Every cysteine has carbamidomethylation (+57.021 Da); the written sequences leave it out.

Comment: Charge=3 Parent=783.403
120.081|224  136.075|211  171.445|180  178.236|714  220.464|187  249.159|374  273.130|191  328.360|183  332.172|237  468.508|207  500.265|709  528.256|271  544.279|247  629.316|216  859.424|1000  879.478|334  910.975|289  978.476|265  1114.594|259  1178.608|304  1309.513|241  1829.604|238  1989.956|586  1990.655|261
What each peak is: Y immonium = 136.075; a2 = 249.159; int(HPP) = 332.172; b4 = 528.256; b11²⁺ = 629.316; b7 = 859.424; y16²⁺ = 910.975; y8 = 978.476; y10-CH4SO = 1114.594; y10 = 1178.608
Candidate: IYNHPPHPTLSIDEVLDM[+15.9949]LK
Assignment confidence: probable
PTMs: oxidation on M18; Backbone bonds with an ion: 5 of 19; Precursor neutral mass: 2347.187 Da; Order not shown by the fragments: I1-H4, P5-H7, P8-L10, D13-K20

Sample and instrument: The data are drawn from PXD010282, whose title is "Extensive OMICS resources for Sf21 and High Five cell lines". Species listed for the study: Spodoptera frugiperda and Trichoplusia ni. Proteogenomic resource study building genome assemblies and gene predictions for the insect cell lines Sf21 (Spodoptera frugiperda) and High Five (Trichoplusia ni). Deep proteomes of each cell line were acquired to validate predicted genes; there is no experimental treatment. Experimental condition: strain: High Five; material: cells; extract: tryptic peptides, high pH reversed-phase prefractionated; method: MaxQuant Andromeda peak list, HCD FTMS. Protease used: trypsin. Fragments with a clear isotope pattern were recalculated as singly charged ions.